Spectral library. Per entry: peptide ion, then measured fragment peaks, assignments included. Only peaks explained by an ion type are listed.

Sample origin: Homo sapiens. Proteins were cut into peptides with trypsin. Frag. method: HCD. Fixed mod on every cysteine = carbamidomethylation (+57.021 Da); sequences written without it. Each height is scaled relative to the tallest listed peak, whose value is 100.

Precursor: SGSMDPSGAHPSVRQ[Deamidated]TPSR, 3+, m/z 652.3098
145.062 28 b2
175.120 21 y1
204.099 5 a3
214.084 22 b3-H2O
232.094 51 b3
313.152 12 int PSGA
334.108 17 int SMD
359.205 12 y3
450.212 51 int PSGAH
460.151 12 b5-H2O
478.165 11 b5
571.291 13 y5-H2O
583.313 12 y10^2+
690.859 9 y13^2+
691.360 11 y13^2+ 13C
730.865 22 y14-NH3^2+
739.383 87 y14^2+
788.385 6 y15-NH3^2+
796.899 13 y15^2+
1011.529 28 y9-NH3
1028.556 100 y9
Reliability: 99%